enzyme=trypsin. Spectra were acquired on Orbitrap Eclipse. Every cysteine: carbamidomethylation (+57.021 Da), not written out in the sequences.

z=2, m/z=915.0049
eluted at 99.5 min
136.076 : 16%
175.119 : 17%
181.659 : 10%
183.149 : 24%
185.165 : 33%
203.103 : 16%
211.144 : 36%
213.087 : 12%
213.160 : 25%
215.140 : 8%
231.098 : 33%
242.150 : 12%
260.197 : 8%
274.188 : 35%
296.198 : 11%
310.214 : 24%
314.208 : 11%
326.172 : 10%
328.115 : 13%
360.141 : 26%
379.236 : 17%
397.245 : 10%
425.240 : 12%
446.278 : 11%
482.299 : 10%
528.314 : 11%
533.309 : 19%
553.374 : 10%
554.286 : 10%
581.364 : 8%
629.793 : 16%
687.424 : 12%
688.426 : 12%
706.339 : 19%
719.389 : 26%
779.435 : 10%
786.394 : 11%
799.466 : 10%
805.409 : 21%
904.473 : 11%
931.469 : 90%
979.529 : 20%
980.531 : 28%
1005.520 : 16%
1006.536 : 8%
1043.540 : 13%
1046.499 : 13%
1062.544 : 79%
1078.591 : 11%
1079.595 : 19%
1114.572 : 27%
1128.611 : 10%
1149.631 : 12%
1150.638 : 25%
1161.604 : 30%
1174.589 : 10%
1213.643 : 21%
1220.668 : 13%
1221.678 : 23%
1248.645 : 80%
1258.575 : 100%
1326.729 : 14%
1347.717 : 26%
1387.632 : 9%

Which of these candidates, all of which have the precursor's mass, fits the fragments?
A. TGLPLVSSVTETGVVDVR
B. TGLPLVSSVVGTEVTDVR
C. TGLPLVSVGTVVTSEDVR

It's C: TGLPLVSVGTVVTSEDVR. b and y ions that find a matching peak: 8 for A, 8 for B and 13 for C.

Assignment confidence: high, 98%
Peak identities: y1 (175.12) | y2 (274.19) | int PLV (310.21) | int PLVS (397.25) | b5 (482.30) | a6 (553.37) | b6 (581.36) | y6 (706.34) | y15++ (779.44) | y7 (805.41) | y8 (904.47) | y9 (1005.52) | y10 (1062.54) | y11 (1161.60) | y12 (1248.65) | y13 (1347.72)
Likely interfering peptide: VLTEEPDDPDWSWLK (2+, m/z 915.43): b2 (213.16) | y2 (260.20) | b3 (314.21) | y3 (446.28) | y4 (533.31) | y5 (719.39) | y7 (931.47) | y8 (1046.50) | y10 (1258.58)